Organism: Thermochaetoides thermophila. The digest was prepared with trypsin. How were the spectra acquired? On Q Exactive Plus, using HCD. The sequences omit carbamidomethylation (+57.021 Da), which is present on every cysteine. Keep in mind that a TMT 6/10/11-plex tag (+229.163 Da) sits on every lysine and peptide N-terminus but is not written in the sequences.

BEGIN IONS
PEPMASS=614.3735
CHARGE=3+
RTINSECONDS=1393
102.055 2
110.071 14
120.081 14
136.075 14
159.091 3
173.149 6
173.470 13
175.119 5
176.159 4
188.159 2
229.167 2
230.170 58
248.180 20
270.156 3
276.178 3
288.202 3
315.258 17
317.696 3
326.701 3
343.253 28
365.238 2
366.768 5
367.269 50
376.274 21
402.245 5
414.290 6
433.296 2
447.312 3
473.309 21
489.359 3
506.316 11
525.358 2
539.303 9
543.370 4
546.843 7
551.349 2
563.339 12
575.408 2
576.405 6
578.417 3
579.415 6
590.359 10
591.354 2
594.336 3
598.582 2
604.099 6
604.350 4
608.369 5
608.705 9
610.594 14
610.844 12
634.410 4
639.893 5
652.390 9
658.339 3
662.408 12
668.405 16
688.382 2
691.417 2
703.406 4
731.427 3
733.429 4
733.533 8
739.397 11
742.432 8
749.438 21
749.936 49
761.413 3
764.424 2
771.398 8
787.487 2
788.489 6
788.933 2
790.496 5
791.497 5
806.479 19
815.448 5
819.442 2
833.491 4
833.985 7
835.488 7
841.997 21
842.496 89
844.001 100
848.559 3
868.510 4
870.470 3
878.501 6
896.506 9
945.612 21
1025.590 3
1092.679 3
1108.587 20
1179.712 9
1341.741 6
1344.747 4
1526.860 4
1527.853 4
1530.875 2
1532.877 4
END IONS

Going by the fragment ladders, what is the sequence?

With a charge of 3+, the precursor at m/z 614.3735 amounts to 1840.099 Da as a neutral molecule.

y series, reading in from the C-terminus, initial value water plus a proton (19.018):
y1 376.274: +357.256 = K(+229.16)
y2 733.533: +357.259 = K(+229.16)
y3 848.559: +115.026 = D
y4 945.612: +97.053 = P
y5 1092.679: +147.067 = F
y6 1179.712: +87.033 = S
Beyond the last y ion, up to the whole peptide (MH+): 661.39 = residues not identified by this step

With a proton (1.007) as the starting point, the b ladder from the N-terminus reads:
b1 343.253: +342.246 = L/I with the terminal +229.16
b2 506.316: +163.063 = Y
b3 563.339: +57.023 = G
b4 662.408: +99.069 = V
b5 749.438: +87.030 = S
b6 896.506: +147.068 = F
b8 1108.587: +212.081 = a gap that fits D + P (order open)
Gap from the last b ion to MH+ - H2O: 714.51 = perhaps K(+229.16) + K(+229.16)

For the matched peptide, IYGVSFPDKK, the calculated mass is 1840.107 Da. The masses do not tell L from I, so that choice is not read from the ladders.

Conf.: 99%
Peak identities: 120.081 Imm-F, 136.075 Imm-Y, 230.170 intact tag, 315.258 a1, 343.253 b1, 367.269 y2^2, 376.274 y1, 473.309 y4^2, 506.316 b2, 546.843 y5^2, 563.339 b3, 590.359 y6^2, 608.369 parent-H2O^3, 608.705 parent-NH3^3, 634.410 a4, 639.893 y7^2, 662.408 b4, 668.405 y8^2, 731.427 b5-H2O, 733.429 b9^2, 733.533 y2, 749.438 b5, 749.936 y9^2, 848.559 y3, 868.510 a6, 878.501 b6-H2O, 896.506 b6, 945.612 y4, 1092.679 y5, 1108.587 b8, 1179.712 y6